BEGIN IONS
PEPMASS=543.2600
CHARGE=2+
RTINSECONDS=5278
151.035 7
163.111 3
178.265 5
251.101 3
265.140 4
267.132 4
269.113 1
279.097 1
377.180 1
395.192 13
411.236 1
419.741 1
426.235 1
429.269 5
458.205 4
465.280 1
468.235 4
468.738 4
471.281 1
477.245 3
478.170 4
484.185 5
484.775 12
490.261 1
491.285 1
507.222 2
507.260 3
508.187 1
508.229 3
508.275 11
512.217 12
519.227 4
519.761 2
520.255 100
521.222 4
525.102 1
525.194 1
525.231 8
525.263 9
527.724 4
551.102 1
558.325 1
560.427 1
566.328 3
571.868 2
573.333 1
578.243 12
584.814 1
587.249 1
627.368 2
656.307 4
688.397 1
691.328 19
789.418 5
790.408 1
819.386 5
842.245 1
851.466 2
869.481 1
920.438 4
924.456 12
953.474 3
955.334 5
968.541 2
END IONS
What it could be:
  DYADLLQTF - very high, 99%
Theoretical neutral mass: 1084.5077 Da
Explained intensity: 23%
Bond coverage: 5 of 8
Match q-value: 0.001
From protein: Thyroglobulin (TG, P01266)
Residues: 1309-1317
Measured neutral mass: 1084.505 Da
Explained peaks:
251.10 a2
267.13 y2
279.10 b2
377.18 y3-H2O
395.19 y3
490.26 y4-H2O
508.28 y4
578.24 b5
691.33 b6
789.42 y7-H2O
819.39 b7
920.44 b8

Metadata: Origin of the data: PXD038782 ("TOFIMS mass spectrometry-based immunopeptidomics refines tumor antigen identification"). Source species: Homo sapiens. The study implements ion mobility timsTOF mass spectrometry for immunopeptidomics of HLA-presented peptides and compares it with orbitrap-based immunopeptidomics on benign and malignant primary samples of solid tissue and hematological origin. Benign tissue immunopeptidomes were used to build reference databases and to identify tumor antigens. No digest: the peptides were measured without adding a protease. The data were collected using CID fragmentation.